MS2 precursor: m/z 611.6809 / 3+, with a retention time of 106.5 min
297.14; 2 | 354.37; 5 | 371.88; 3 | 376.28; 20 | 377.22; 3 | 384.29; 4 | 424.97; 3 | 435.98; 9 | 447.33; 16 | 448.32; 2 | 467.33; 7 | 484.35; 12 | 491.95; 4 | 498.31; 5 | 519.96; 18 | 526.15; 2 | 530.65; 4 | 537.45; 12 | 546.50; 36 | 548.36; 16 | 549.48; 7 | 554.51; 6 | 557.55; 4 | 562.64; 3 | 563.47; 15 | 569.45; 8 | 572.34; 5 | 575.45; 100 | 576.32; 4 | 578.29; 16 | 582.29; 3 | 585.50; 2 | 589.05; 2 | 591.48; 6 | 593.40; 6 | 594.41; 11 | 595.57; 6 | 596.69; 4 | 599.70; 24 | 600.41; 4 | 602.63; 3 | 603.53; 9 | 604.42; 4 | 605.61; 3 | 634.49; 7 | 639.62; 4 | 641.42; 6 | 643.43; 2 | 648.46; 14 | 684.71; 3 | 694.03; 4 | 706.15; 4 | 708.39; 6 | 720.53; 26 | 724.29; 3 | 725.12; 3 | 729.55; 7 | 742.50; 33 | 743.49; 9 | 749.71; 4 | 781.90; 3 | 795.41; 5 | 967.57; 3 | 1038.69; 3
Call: (+229.16)-ANLLTPQASC(+57.02)TAK(+229.16)
Estimated probability: 99%
PTMs: a TMT 6/10/11-plex tag on the N-terminus, carbamidomethylation on C10 and a TMT 6/10/11-plex tag on K13
Elemental formula: C73[13C]8H139N19[15N]2O24S
Calculated mass: 1832.0232 Da
Mass error: -1.2 ppm
Matched intensity: 42%
Backbone bonds with an ion: 8 of 12
Precursor neutral mass: 1832.021 Da
Order not fixed by the main ion series: A1-L4, P6-Q7
Marked peaks:
297.14; 2 [?] | 354.37; 5 [?] | 371.88; 3 [?] | 376.28; 20 [y1] | 377.22; 3 [y1 13C] | 384.29; 4 [?] | 424.97; 3 [?] | 435.98; 9 [?] | 447.33; 16 [y2] | 448.32; 2 [y2 13C] | 467.33; 7 [?] | 484.35; 12 [b7^2] | 491.95; 4 [?] | 498.31; 5 [?] | 519.96; 18 [b8^2] | 526.15; 2 [?] | 530.65; 4 [?] | 537.45; 12 [y8-H2O^2] | 546.50; 36 [y8^2] | 548.36; 16 [y3] | 549.48; 7 [y3 13C] | 554.51; 6 [?] | 557.55; 4 [?] | 562.64; 3 [?] | 563.47; 15 [b9^2] | 569.45; 8 [?] | 572.34; 5 [?] | 575.45; 100 [?] | 576.32; 4 [?] | 578.29; 16 [?] | 582.29; 3 [?] | 585.50; 2 [?] | 589.05; 2 [?] | 591.48; 6 [?] | 593.40; 6 [?] | 594.41; 11 [?] | 595.57; 6 [?] | 596.69; 4 [?] | 599.70; 24 [?] | 600.41; 4 [?] | 602.63; 3 [?] | 603.53; 9 [?] | 604.42; 4 [?] | 605.61; 3 [?] | 634.49; 7 [?] | 639.62; 4 [?] | 641.42; 6 [b4] | 643.43; 2 [?] | 648.46; 14 [?] | 684.71; 3 [?] | 694.03; 4 [?] | 706.15; 4 [?] | 708.39; 6 [y4] | 720.53; 26 [b12-H2O^2] | 724.29; 3 [?] | 725.12; 3 [?] | 729.55; 7 [?] | 742.50; 33 [b5] | 743.49; 9 [b5 13C] | 749.71; 4 [?] | 781.90; 3 [?] | 795.41; 5 [y5] | 967.57; 3 [b7] | 1038.69; 3 [b8]

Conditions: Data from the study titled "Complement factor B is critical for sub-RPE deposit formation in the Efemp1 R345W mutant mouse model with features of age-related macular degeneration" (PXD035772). Organism: Mus musculus. Digestion of the proteins employed trypsin. The mass spectrometer used was Orbitrap Fusion Lumos, with CID as the fragmentation method. Expect fragment mass errors of up to 0.5 m/z.